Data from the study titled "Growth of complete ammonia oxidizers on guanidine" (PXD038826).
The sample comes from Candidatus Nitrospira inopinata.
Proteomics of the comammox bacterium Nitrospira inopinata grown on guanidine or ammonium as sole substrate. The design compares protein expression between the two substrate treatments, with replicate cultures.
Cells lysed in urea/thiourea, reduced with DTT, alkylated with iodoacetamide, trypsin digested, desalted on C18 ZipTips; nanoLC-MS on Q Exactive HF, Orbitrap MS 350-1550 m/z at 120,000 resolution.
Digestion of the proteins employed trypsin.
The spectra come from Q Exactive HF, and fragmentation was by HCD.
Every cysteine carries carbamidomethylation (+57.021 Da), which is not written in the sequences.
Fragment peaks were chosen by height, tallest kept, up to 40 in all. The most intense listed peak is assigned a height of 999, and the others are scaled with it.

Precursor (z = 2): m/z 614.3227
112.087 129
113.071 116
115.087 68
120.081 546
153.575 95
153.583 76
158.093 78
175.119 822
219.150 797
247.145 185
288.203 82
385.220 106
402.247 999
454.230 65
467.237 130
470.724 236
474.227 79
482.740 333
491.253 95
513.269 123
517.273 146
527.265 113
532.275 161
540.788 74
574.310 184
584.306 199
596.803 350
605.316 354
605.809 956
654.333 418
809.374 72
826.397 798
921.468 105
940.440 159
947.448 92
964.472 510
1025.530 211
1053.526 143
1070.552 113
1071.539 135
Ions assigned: 175.119 -> y1 +R; 288.203 -> y2 +L; 402.247 -> y3 +N; 517.273 -> y4 +D; 654.333 -> y5 +H; 491.253 -> y8++ +GNR; 540.788 -> y9++ +V; 247.145 -> b2 +FV; 574.310 -> b5 +GNR; 826.397 -> b7 +HD; 940.440 -> b8 +N; 470.724 -> b8++; 1053.526 -> b9 +L; 527.265 -> b9++; 158.093 -> y1-NH3; 385.220 -> y3-NH3; 454.230 -> y7-NH3++; 964.472 -> y8-NH3; 482.740 -> y8-NH3++; 532.275 -> y9-NH3++; 809.374 -> b7-NH3; 219.150 -> a2; 1025.530 -> a9; 605.316 -> parent-H2O++; 605.809 -> parent-NH3++; 112.087 -> Imm-R-NH3; 120.081 -> Imm-F
Top hit: FVGNRHDNLR (near certain, 99%)
Elemental formula: C52H82N20O15 | Calculated mass: 1226.6269 Da | Share of listed intensity explained: 84% | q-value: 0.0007 | Organism: Candidatus Nitrospira | Neutral mass: 1226.631 Da | Order not shown by the fragments: G3-R5